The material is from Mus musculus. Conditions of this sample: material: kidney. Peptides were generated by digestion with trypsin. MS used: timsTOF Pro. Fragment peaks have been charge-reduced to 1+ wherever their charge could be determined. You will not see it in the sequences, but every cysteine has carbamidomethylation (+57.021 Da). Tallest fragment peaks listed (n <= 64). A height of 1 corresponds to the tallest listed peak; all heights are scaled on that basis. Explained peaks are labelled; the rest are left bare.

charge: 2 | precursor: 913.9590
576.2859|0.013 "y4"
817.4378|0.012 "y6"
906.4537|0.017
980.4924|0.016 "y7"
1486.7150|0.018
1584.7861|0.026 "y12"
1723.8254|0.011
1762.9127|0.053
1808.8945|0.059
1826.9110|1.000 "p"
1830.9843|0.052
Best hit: EIVSGM[Oxidation]K[hydroxyisobutyryl]YIQHTYR
ID confidence: 35%
Precursor neutral mass: 1825.903 Da